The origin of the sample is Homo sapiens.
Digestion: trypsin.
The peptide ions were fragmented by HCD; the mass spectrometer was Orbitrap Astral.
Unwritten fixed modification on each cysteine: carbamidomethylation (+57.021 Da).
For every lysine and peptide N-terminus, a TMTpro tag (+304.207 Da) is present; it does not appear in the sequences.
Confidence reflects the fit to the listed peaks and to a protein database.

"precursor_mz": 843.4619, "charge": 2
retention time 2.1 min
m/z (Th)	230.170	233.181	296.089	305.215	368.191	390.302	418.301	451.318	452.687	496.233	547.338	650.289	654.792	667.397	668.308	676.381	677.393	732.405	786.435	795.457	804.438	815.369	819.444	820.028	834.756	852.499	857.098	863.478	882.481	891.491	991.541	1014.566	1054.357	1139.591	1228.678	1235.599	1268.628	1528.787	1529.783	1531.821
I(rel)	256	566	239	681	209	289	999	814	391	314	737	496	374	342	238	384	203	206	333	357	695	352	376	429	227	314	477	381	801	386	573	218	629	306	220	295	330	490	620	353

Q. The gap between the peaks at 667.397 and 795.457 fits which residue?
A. Spacing 128.060 -> glutamine (Q), residue mass 128.059.

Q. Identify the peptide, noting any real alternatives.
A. IEEQSQSEK
How sure: 0.99
Also possible: nothing close

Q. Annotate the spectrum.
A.
- 451.318: y1 +K
- 667.397: y3 +SE
- 795.457: y4 +Q
- 882.481: y5 +S
- 1139.591: y7 +EQ
- 1268.628: y8 +E
- 418.301: b1 +I
- 547.338: b2 +E
- 676.381: b3 +E
- 804.438: b4 +Q
- 891.491: b5 +S
- 1235.599: b8 +QSE
- 786.435: b4-H2O
- 390.302: a1
- 863.478: a5
- 305.215: whole tag

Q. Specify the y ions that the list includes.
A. y1, y3, y4, y5, y7 and y8.

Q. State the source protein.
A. Ceramide transfer protein (CERT1, Q9Y5P4), residues 336 to 344.

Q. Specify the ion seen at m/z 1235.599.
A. The ion observed at m/z 1235.599 is b8. It represents the first 8 residues (IEEQSQSE), charge 1+.